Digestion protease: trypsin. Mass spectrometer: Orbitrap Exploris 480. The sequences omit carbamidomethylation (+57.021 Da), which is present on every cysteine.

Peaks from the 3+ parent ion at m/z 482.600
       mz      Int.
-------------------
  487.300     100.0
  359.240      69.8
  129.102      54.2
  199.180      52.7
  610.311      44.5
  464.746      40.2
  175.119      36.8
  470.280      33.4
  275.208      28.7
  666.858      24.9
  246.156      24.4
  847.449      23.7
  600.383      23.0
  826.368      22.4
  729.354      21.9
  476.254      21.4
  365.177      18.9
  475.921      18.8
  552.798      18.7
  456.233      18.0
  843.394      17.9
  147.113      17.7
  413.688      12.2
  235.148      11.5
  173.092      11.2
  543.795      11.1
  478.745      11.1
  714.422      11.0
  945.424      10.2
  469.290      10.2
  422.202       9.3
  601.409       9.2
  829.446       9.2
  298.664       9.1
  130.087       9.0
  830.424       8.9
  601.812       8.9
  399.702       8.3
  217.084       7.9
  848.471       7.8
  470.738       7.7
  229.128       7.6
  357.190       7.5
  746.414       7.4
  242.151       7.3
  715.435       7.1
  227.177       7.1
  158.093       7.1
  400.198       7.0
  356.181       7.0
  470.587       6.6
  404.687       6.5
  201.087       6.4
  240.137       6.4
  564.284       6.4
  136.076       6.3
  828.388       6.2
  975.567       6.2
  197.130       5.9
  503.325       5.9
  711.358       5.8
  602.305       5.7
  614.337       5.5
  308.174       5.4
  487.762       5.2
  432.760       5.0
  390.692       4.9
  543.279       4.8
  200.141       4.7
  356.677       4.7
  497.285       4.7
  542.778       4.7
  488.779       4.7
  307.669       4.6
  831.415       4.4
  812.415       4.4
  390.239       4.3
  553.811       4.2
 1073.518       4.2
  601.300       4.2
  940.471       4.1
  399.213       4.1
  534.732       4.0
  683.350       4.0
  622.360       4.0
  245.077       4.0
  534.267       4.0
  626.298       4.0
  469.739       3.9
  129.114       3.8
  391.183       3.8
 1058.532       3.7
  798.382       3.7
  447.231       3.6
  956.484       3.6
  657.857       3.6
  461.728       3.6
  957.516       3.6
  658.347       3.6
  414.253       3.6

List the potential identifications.
IIDEKTNELDKK (near certain, 99%)

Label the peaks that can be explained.
147.113 = y_1 +K, 275.208 = y_2 +K, 390.239 = y_3 +D, 503.325 = y_4 +L, 746.414 = y_6 +NE, 847.449 = y_7 +T, 552.798 = y_9^2 +EK, 610.311 = y_10^2 +D, 666.858 = y_11^2 +I, 227.177 = b_2 +II, 129.102 = y_1-H2O, 130.087 = y_1-NH3, 308.174 = y_5-NH3^2, 829.446 = y_7-H2O, 830.424 = y_7-NH3, 543.795 = y_9-H2O^2, 601.300 = y_10-H2O^2, 657.857 = y_11-H2O^2, 658.347 = y_11-NH3^2, 683.350 = b_6-NH3, 399.213 = b_7-NH3^2, 199.180 = a_2
Probable co-eluting peptide: AERKEDNLQLAR, charge 3, m/z 481.59; its peaks: 175.119 = y_1, 201.087 = b_2, 246.156 = y_2, 357.190 = b_3, 359.240 = y_3, 487.300 = y_4, 600.383 = y_5, 729.354 = b_6, 843.394 = b_7, 956.484 = b_8